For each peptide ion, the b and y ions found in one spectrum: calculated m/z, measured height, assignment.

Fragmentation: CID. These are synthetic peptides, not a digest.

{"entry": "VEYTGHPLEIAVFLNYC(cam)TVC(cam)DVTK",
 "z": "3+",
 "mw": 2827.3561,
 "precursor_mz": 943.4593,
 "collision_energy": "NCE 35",
 "mass": [347.229, 361.181, 449.227, 462.256, 491.720, 513.748, 570.290, 573.252, 605.809, 622.286, 630.273, 655.343, 687.310, 721.355, 728.877, 760.350, 784.362, 785.419, 809.884, 822.403, 842.441, 845.402, 897.446, 901.944, 923.972, 966.466, 982.433, 1003.988, 1023.008, 1026.489, 1054.511, 1071.534, 1104.046, 1139.573, 1140.064, 1145.497, 1168.574, 1184.061, 1210.610, 1219.098, 1241.574, 1259.539, 1291.109, 1300.630, 1309.679, 1341.633, 1372.624, 1456.747, 1519.692, 1569.831, 1618.760, 1683.874],
 "rel_int": [4, 1, 2, 31, 4, 2, 3, 7, 15, 66, 12, 19, 10, 25, 35, 18, 4, 28, 9, 60, 36, 4, 6, 20, 100, 5, 71, 53, 8, 10, 21, 3, 64, 6, 9, 30, 1, 62, 16, 1, 11, 45, 78, 1, 22, 37, 18, 9, 8, 6, 2, 5],
 "assignment": ["y3", "y6^2+", "b8^2+", "y4", "y8^2+", "b9^2+", "b10^2+", "y9^2+", "b11^2+", "y5", "y10^2+", "b12^2+", "b6", "y6", "b13^2+", "y12^2+", "b7", "b14^2+", "y13^2+", "y7", "b15^2+", "y14^2+", "b8", "y15^2+", "b16^2+", "y16^2+", "y8", "b17^2+", "y17^2+", "b9", "b18^2+", "y18^2+", "b19^2+", "b10", "y19^2+", "y9", "y20^2+", "b20^2+", "b11", "y21^2+", "b21^2+", "y10", "b22^2+", "y22^2+", "b12", "b23^2+", "y11", "b13", "y12", "b14", "y13", "b15"]}

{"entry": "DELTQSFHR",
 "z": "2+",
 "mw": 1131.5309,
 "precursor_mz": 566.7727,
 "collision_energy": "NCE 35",
 "mass": [175.119, 245.077, 312.178, 337.672, 358.161, 388.196, 444.738, 459.209, 509.259, 546.278, 587.267, 674.299, 775.385, 821.368, 888.469, 958.427],
 "rel_int": [8, 54, 23, 3, 20, 18, 79, 48, 38, 70, 2, 75, 100, 2, 26, 24],
 "assignment": ["y1", "b2", "y2", "y5^2+", "b3", "y6^2+", "y7^2+", "b4", "y8^2+", "y4", "b5", "b6", "y6", "b7", "y7", "b8"]}

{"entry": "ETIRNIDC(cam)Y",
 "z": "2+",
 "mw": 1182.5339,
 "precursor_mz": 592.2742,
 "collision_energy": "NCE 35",
 "mass": [182.081, 231.098, 250.645, 307.666, 342.112, 344.182, 421.722, 457.139, 477.229, 500.283, 501.737, 527.753, 570.223, 614.326, 684.266, 727.410, 840.367, 842.437, 953.451, 1002.467],
 "rel_int": [20, 4, 1, 1, 100, 2, 16, 78, 4, 22, 85, 2, 9, 6, 21, 77, 26, 79, 10, 32],
 "assignment": ["y1", "b2", "b4^2+", "b5^2+", "y2", "b3", "b7^2+", "y3", "y7^2+", "b4", "b8^2+", "y8^2+", "y4", "b5", "y5", "b6", "y6", "b7", "y7", "b8"]}

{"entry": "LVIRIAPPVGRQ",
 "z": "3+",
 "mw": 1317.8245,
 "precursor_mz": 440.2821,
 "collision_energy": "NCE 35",
 "mass": [147.076, 213.160, 278.664, 298.218, 326.244, 327.190, 333.737, 360.199, 362.709, 382.263, 419.251, 430.789, 459.267, 480.324, 482.345, 497.301, 553.843, 556.320, 586.885, 595.429, 603.378, 653.373, 666.466, 763.519],
 "rel_int": [4, 6, 5, 2, 4, 100, 42, 10, 4, 45, 8, 21, 7, 10, 2, 3, 62, 30, 7, 6, 7, 25, 51, 1],
 "assignment": ["y1", "b2", "y5^2+", "b5^2+", "b3", "y6^2+", "b6^2+", "y3", "y7^2+", "b7^2+", "y8^2+", "b8^2+", "y4", "b9^2+", "b4", "y9^2+", "y10^2+", "y5", "b11^2+", "b5", "y11^2+", "y6", "b6", "b7"]}

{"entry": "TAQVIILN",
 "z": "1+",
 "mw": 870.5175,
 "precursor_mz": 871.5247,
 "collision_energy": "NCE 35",
 "mass": [301.151, 400.219, 472.313, 513.303, 571.381, 626.387, 699.440, 739.471],
 "rel_int": [2, 6, 3, 26, 4, 80, 3, 100],
 "assignment": ["b3", "b4", "y4", "b5", "y5", "b6", "y6", "b7"]}

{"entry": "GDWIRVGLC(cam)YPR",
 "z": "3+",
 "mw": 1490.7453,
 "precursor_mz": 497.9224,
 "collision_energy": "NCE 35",
 "mass": [173.056, 175.119, 272.172, 298.136, 314.664, 354.679, 359.135, 364.198, 383.189, 392.709, 432.723, 435.235, 449.251, 472.219, 510.774, 529.266, 567.316, 595.266, 610.798, 628.320, 660.356, 708.350, 717.869, 727.389, 765.371, 784.410, 864.440, 897.494],
 "rel_int": [6, 3, 12, 9, 3, 9, 11, 3, 9, 8, 8, 30, 36, 14, 73, 17, 80, 33, 12, 6, 100, 11, 5, 3, 6, 6, 5, 3],
 "assignment": ["b2", "y1", "y2", "y4^2+", "b5^2+", "y5^2+", "b3", "b6^2+", "y6^2+", "b7^2+", "y7^2+", "y3", "b8^2+", "b4", "y8^2+", "b9^2+", "y9^2+", "y4", "b10^2+", "b5", "y10^2+", "y5", "y11^2+", "b6", "y6", "b7", "y7", "b8"]}

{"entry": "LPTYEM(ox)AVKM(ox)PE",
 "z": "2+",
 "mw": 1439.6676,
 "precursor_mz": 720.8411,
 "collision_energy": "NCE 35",
 "mass": [245.113, 312.192, 345.678, 392.149, 475.255, 483.717, 520.244, 565.249, 598.788, 604.298, 615.773, 619.312, 647.315, 664.299, 690.349, 751.333, 822.370, 837.384, 921.439, 966.427, 1129.490, 1196.569, 1230.538, 1293.622],
 "rel_int": [5, 3, 2, 3, 5, 2, 29, 7, 19, 14, 12, 14, 15, 100, 42, 8, 7, 29, 19, 29, 17, 3, 17, 14],
 "assignment": ["y2", "b3", "y6^2+", "y3", "b4", "y8^2+", "y4", "y9^2+", "b10^2+", "b5", "y10^2+", "y5", "b11^2+", "y11^2+", "y6", "b6", "b7", "y7", "b8", "y8", "y9", "b10", "y10", "b11"]}

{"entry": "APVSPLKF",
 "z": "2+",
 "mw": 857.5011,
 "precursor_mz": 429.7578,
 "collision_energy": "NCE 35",
 "mass": [166.086, 169.097, 252.663, 268.166, 294.181, 345.713, 347.218, 355.198, 394.239, 407.265, 504.318, 565.334, 591.350, 690.419, 693.429, 787.471],
 "rel_int": [14, 17, 2, 12, 6, 5, 4, 10, 100, 3, 26, 14, 47, 37, 21, 2],
 "assignment": ["y1", "b2", "y4^2+", "b3", "y2", "y6^2+", "b7^2+", "b4", "y7^2+", "y3", "y4", "b6", "y5", "y6", "b7", "y7"]}

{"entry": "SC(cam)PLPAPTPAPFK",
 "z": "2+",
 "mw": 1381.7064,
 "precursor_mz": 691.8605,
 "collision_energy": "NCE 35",
 "mass": [248.070, 345.123, 379.216, 391.234, 458.207, 463.261, 559.324, 568.329, 626.297, 648.344, 757.424, 824.397, 828.461, 925.514, 992.487, 1038.598, 1135.651, 1236.608],
 "rel_int": [16, 3, 1, 4, 34, 15, 4, 66, 5, 2, 11, 2, 2, 100, 4, 2, 53, 1],
 "assignment": ["b2", "b3", "y7^2+", "y3", "b4", "y9^2+", "y5", "y11^2+", "b6", "y12^2+", "y7", "b8", "y8", "y9", "b10", "y10", "y11", "b12"]}